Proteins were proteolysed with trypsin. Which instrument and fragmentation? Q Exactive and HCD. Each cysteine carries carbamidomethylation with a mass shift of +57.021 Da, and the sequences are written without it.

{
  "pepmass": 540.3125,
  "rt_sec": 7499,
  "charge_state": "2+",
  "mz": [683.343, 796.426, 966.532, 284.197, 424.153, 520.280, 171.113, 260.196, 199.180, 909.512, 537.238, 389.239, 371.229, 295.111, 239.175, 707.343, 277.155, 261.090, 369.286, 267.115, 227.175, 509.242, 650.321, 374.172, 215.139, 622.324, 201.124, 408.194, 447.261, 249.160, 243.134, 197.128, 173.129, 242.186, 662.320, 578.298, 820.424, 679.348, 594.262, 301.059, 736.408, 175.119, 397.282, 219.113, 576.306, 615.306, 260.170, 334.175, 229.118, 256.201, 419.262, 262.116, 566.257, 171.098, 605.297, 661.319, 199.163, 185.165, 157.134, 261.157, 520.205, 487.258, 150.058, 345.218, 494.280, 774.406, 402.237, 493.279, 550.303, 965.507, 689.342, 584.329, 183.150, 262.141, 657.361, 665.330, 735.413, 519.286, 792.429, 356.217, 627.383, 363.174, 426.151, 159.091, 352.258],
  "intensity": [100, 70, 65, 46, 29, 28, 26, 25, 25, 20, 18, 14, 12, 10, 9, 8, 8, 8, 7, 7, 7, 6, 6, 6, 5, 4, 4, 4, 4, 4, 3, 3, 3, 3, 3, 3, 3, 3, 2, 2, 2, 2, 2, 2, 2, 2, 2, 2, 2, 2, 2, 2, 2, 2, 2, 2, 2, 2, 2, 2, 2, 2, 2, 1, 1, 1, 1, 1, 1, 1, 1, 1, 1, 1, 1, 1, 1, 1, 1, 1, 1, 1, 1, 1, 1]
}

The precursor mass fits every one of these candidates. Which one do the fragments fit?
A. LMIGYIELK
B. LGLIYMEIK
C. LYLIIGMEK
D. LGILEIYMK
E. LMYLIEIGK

Option: B; peptide: LGLIYMEIK. How many b and y ions does each candidate match? 5 for A, 11 for B, 3 for C, 7 for D and 2 for E.

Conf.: 99%
Peak assignments:
- 171.113: b2
- 199.180: internal-LI-CO
- 215.139: internal-EI-CO
- 227.175: internal-LI
- 242.186: y2-H2O
- 243.134: internal-EI
- 249.160: internal-IY-CO
- 256.201: a3
- 260.196: y2
- 261.090: internal-ME
- 267.115: internal-YM-CO
- 277.155: internal-IY
- 284.197: b3
- 295.111: internal-YM
- 369.286: a4
- 371.229: y3-H2O
- 374.172: internal-MEI
- 389.239: y3
- 397.282: b4
- 408.194: internal-IYM
- 424.153: internal-YME
- 447.261: internal-GLIY
- 520.280: y4
- 537.238: internal-IYME
- 665.330: y5-H2O
- 683.343: y5
- 792.429: a7
- 796.426: y6
- 820.424: b7
- 909.512: y7
- 966.532: y8